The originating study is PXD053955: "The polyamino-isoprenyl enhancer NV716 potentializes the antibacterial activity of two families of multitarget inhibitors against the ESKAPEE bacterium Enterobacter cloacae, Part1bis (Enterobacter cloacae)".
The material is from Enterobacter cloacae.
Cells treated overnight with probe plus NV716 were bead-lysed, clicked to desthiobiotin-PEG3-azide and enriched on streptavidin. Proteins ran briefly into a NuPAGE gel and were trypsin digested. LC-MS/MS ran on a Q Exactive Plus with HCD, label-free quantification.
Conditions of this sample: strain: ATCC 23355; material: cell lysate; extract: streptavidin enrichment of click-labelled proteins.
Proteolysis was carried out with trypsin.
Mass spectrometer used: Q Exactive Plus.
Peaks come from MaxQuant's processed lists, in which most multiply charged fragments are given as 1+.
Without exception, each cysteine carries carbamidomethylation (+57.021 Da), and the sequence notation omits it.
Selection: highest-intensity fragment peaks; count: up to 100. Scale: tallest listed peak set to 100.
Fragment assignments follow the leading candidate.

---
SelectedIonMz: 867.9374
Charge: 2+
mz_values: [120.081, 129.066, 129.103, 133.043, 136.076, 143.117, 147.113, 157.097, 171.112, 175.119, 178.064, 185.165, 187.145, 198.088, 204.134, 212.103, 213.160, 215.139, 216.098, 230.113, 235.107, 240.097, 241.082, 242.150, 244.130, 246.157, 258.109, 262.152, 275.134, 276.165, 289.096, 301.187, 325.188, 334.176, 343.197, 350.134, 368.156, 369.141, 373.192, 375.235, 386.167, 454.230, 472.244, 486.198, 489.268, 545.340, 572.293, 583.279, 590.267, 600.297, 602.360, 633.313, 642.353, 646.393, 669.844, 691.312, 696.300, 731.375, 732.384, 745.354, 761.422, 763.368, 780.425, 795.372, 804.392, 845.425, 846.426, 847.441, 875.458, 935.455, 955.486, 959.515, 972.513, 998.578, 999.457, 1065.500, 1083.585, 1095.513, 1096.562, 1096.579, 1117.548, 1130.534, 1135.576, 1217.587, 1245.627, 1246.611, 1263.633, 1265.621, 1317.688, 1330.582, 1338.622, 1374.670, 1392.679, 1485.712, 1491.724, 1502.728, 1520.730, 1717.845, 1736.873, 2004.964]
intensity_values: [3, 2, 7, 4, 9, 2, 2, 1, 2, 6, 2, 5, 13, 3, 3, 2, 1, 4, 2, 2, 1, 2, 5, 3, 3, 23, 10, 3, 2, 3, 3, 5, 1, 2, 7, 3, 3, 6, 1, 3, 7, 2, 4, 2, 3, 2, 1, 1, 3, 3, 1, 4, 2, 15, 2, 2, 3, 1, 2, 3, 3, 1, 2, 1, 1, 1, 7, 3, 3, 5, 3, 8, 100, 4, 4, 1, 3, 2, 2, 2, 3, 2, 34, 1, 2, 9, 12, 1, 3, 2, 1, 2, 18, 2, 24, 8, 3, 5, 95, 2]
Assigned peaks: y1 +R (175.12) | y2 +S (262.15) | y3 +L (375.24) | y5 +GL (545.34) | y6 +T (646.39) | y7 +D (761.42) | y8 +N (875.46) | y9 +P (972.51) | y10 +Y (1135.58) | y11 +Q (1263.63) | y12 +E (1392.68) | y13 +Q (1520.73) | b2 +TL (215.14) | b3 +Q (343.20) | b4 +E (472.24) | b5 +Q (600.30) | b6 +Y (763.37) | y9-NH3 (955.49) | y11-H2O (1245.63) | y11-NH3 (1246.61) | y12-H2O (1374.67) | y13-H2O (1502.73) | b3-H2O (325.19) | b4-H2O (454.23) | b5-NH3 (583.28) | b6-H2O (745.35) | a2 (187.15) | int. GL-CO (143.12) | int. GL (171.11) | int. PN (212.10) | int. QE-CO (230.11) | int. QE-H2O (240.10) | int. LQ (242.15) | int. QE (258.11) | int. QEQ-H2O (368.16) | int. QEQ (386.17) | imm Y (136.08)
Top hit: TLQEQYPNDTGLLSR (very strong)
Calculated monoisotopic mass: 1733.8584 Da
Intensity explained: 50%
Neutral mass: 1733.860 Da
Order not fixed by the main ion series: T1-L2, G11-L12